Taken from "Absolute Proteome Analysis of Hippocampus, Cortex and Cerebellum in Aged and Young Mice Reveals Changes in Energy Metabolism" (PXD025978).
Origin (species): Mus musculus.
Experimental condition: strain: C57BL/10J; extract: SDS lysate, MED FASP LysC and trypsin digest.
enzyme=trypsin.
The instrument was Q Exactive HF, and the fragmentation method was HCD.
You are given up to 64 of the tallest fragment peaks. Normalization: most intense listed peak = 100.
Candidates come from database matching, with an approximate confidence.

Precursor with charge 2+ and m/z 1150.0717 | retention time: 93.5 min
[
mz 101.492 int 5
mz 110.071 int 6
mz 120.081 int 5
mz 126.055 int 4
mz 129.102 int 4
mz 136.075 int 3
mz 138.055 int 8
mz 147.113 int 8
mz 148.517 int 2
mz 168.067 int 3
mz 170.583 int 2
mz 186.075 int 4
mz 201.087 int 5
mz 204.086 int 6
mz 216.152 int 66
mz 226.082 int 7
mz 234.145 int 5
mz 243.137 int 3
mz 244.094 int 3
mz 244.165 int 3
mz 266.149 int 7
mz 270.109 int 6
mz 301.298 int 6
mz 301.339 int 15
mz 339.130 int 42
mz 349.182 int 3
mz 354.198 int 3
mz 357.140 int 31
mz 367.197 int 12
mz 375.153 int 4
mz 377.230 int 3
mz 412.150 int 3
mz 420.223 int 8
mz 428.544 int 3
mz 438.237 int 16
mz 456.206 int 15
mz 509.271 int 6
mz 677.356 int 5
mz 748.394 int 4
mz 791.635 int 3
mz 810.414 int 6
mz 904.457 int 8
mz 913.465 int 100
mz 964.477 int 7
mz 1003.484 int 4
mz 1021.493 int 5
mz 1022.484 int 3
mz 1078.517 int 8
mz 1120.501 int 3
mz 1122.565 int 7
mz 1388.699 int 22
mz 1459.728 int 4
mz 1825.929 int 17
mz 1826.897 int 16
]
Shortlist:
- [Acetyl]-ASSSVPPATAPAAAGGPGPGFGFASK | 90%
Mods: acetylation on the N-terminus; Monoisotopic mass: 2298.1281 Da; Precursor mass error: +0.3 ppm; Bonds covered: 11 of 25; Taxon: Mus musculus; Order not shown by the fragments: A1-S2, P6-T9, P11-A14, P17-G18, P19-F21, G22-A24
Fragment annotation: 147.113 y1, 234.145 y2, 509.271 y5, 810.414 y8, 964.477 y10, 1078.517 y12, 1388.699 y16, 1459.728 y17, 1825.929 y21, 913.465 y21(2+), 201.087 b2, 375.153 b4, 129.102 y1-18, 1003.484 y11-18, 904.457 y21-18(2+), 270.109 b3-18, 357.140 b4-18, 456.206 b5-18, 266.149 PPA internal, 367.197 PPAT internal, 438.237 PPATA internal, 120.081 imm F